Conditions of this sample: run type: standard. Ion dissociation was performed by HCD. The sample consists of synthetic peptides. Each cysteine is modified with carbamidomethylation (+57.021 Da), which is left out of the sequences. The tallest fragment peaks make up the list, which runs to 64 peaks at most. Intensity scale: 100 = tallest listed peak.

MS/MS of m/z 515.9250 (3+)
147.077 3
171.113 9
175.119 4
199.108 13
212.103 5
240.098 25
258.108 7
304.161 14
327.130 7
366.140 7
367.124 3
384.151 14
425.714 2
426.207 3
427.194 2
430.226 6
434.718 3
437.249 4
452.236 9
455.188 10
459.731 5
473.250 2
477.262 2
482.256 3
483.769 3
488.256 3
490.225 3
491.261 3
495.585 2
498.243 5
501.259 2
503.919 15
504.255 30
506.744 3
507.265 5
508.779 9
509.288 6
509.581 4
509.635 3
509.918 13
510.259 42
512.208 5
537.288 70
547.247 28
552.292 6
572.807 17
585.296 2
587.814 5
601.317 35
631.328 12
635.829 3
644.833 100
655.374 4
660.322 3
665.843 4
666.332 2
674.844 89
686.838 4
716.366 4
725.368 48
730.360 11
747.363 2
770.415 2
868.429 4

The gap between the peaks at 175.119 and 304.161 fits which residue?
That is a gap of 129.042, so it matches glutamate (E) (residue mass 129.043).

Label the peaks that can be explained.
* 175.119 = y1 +R
* 304.161 = y2 +E
* 490.225 = y4 +AD
* 547.247 = y5 +G
* 747.363 = y7 +SL
* 452.236 = y8²⁺ +R
* 508.779 = y9²⁺ +L
* 537.288 = y10²⁺ +G
* 572.807 = y11²⁺ +A
* 601.317 = y12²⁺ +G
* 644.833 = y13²⁺ +S
* 430.226 = y13³⁺
* 258.108 = b2 +EQ
* 635.829 = y13-H2O²⁺
* 240.098 = b2-H2O
* 327.130 = b3-H2O
* 384.151 = b4-H2O
* 455.188 = b5-H2O
* 512.208 = b6-H2O
* 868.429 = b9-H2O
* 434.718 = b9-H2O²⁺
* 491.261 = b10-H2O²⁺
* 509.918 = precursor-H2O³⁺
* 171.113 = internal GL

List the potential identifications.
EQSGAGLRSLGADER, probability 0.99